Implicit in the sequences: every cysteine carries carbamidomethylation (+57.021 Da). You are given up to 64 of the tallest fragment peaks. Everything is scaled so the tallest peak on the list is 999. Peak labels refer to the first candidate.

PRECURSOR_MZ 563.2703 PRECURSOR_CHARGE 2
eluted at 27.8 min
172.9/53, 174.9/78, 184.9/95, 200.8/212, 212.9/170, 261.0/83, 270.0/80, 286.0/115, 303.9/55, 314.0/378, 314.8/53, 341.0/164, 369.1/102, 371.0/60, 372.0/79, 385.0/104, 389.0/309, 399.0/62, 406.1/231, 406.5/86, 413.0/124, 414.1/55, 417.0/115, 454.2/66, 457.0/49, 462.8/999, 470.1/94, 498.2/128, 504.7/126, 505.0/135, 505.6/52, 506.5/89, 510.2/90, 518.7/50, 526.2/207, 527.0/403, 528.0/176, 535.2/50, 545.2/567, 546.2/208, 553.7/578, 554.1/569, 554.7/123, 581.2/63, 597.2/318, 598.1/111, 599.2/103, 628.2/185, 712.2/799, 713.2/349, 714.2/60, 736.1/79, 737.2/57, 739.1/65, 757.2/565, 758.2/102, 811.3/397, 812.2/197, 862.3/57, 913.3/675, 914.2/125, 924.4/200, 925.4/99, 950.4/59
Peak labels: 413.0 y3 +CPH, 470.1 y4 +G, 527.0 y5 +G, 628.2 y6 +T, 757.2 y7 +E, 913.3 y9 +GV, 457.0 y9^2, 506.5 y10^2 +V, 270.0 b3 +IVG, 369.1 b4 +V, 498.2 b5 +E, 599.2 b6 +T, 739.1 y7-18, 581.2 b6-18, 554.1 precursor-18^2, 528.0 y5 13C, 758.2 y7 13C, 914.2 y9 13C
Peptide: IVGVETGGCPH
Conf.: near certain, 99%
Other candidates: none
PTMs: only the fixed ones | Precursor mass error: -2.1 ppm | Share of listed intensity explained: 30% | Bonds covered: 8 of 10 | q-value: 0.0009 | Cleavage: one end was not made by the enzyme | Order taken from the database: C9-H11

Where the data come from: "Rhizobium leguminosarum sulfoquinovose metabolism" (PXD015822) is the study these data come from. Sample: Rhizobium cf. leguminosarum. Recorded for this sample: material: whole cell lysate; treatment: sulfoquinovose. The proteins were cleaved with trypsin. Spectra were recorded on LTQ Orbitrap Elite using CID fragmentation. The fragment scans are low resolution (about ±0.5 m/z).